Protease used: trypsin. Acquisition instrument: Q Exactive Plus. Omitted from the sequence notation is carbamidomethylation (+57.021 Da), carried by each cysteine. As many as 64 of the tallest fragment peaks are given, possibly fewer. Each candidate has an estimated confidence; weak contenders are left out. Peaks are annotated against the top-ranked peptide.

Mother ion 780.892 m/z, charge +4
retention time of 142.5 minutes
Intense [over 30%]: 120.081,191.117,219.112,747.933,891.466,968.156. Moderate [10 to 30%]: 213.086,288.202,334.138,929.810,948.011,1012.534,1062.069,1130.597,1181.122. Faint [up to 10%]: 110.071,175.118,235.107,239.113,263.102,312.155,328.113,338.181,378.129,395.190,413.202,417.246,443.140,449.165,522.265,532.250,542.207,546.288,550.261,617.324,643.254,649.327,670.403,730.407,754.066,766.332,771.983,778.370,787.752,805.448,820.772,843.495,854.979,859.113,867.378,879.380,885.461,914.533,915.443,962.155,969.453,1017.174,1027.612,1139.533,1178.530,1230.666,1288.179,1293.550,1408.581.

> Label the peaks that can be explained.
{"a2+": 191.12, "immonium F": 120.08, "y13++": 747.93, "y24+++": 891.47, "b2+": 219.11, "y26+++": 968.16, "y18++": 1012.53, "y19++": 1062.07, "y21++": 1181.12, "y20++": 1130.60, "y17++": 948.01, "y25+++": 929.81, "internal-DP": 213.09, "y2+": 288.20, "b3+": 334.14, "internal-FD": 263.10, "y20+++": 754.07, "y5+": 617.32, "internal-FDD": 378.13, "y6+": 730.41, "b4+": 449.17, "y1+": 175.12, "internal-PDVTHV": 649.33, "y22+++": 820.77, "internal-PDV": 312.16, "internal-PDVTH": 550.26, "y21+++": 787.75, "y15++": 854.98, "y23+++": 859.11, "immonium H": 110.07, "internal-DDPD": 443.14, "y4+": 546.29, "internal-DDP": 328.11, "y14++": 805.45, "internal-TH": 239.11, "internal-VTH": 338.18, "internal-FD-CO": 235.11, "internal-PDVT": 413.20, "y3+": 417.25, "y27+++": 1017.17, "y8+": 914.53, "y22++": 1230.67, "y7+": 843.50, "y9+": 1027.61, "b21++": 1139.53, "y23++": 1288.18}

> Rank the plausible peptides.
AFDDPDVTHVEGEVDPVRDLAIIAEELR
Confidence: 99%
Alternative assignments: none in contention

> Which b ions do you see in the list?
b2, b3, b4 and b21.

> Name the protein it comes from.
Obg-like ATPase 1 (AaeL_AAEL002160, A0A1S4F0Y6), residues 125 to 152.